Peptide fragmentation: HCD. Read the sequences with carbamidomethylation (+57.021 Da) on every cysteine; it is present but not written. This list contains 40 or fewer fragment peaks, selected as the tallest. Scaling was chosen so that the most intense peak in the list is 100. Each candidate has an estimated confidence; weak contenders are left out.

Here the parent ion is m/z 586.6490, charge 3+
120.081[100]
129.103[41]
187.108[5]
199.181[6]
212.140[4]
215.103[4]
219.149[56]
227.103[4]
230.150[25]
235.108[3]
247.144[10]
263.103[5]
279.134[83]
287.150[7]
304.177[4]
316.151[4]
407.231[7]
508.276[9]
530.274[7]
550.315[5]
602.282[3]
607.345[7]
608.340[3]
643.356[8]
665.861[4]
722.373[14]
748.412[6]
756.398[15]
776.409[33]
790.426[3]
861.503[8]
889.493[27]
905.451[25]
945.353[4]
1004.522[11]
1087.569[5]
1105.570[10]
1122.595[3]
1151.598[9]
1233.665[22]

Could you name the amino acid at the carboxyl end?
Tyrosine, symbol Y.

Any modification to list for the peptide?
No, there is none to report.

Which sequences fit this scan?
{"FVFRPELFDVTKPY": "near certain, 99%"}

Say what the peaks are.
120.081 (immonium F), 187.108 (DV-28 internal), 212.140 (TK-18 internal), 215.103 (DV internal), 219.149 (a2), 227.103 (PE internal), 230.150 (TK internal), 235.108 (FD-28 internal), 247.144 (b2), 263.103 (FD internal), 279.134 (y2), 304.177 (y5^2+), 316.151 (DVT internal), 407.231 (y3), 508.276 (y4), 530.274 (FRPE internal), 550.315 (b4), 602.282 (PELFD internal), 607.345 (y5), 722.373 (y6), 748.412 (a6), 756.398 (y12^2+), 776.409 (b6), 861.503 (a7), 889.493 (b7), 1151.598 (b9)

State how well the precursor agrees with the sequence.
The calculated m/z is 586.6469, so the error is +3.6 ppm.